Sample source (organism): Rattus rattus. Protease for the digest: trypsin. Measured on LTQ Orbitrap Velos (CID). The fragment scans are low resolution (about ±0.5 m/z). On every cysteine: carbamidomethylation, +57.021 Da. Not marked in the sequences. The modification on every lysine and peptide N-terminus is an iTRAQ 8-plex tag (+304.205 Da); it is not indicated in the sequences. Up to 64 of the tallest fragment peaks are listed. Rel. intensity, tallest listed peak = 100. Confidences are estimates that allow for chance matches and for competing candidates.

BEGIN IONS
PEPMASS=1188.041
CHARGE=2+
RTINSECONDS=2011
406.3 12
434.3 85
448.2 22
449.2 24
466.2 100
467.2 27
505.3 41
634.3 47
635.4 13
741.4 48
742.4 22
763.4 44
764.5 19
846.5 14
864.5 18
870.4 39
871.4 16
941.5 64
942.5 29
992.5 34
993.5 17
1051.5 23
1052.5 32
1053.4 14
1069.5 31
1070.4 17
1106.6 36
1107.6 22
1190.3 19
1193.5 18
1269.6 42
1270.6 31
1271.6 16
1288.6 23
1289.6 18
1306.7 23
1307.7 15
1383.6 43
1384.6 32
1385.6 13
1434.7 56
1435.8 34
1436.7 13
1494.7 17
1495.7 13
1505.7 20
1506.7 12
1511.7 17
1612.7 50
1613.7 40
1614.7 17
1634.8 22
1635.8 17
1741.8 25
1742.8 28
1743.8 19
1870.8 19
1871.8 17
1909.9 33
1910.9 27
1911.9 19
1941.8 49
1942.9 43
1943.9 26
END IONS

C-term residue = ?
Arginine, symbol R.

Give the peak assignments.
y3: 466.2
y5: 741.4
y6: 870.4
y7: 941.5
y8: 1069.5
y10: 1269.6
y11: 1383.6
y12: 1511.7
y13: 1612.7
y14: 1741.8
y15: 1870.8
y16: 1941.8
b1: 434.3
b2: 505.3
b3: 634.3
b4: 763.4
b5: 864.5
b6: 992.5
b7: 1106.6
b8: 1193.5
b9: 1306.7
b10: 1434.7
b11: 1505.7
b12: 1634.8
b14: 1909.9
y3-18: 448.2
y3-17: 449.2
y8-18: 1051.5
y8-17: 1052.5
y12-17: 1494.7
b5-18: 846.5
b9-18: 1288.6
a1: 406.3
y3 isotope: 467.2
b3 isotope: 635.4
y5 isotope: 742.4
b4 isotope: 764.5
y7 isotope: 942.5
b6 isotope: 993.5
y8-17 isotope: 1053.4
y8 isotope: 1070.4
b7 isotope: 1107.6
y10 isotope: 1270.6
b9 isotope: 1307.7
y11 isotope: 1384.6
b10 isotope: 1435.8
y12-17 isotope: 1495.7
b11 isotope: 1506.7
y13 isotope: 1613.7
b12 isotope: 1635.8
y14 isotope: 1742.8
y15 isotope: 1871.8
b14 isotope: 1910.9
y16 isotope: 1942.9

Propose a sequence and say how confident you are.
EAEETQNSLQAECDQYR [very strong, 99%]

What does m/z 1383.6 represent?
At m/z 1383.6: y11, corresponding to the last 11 residues (NSLQAECDQYR), charge 1+.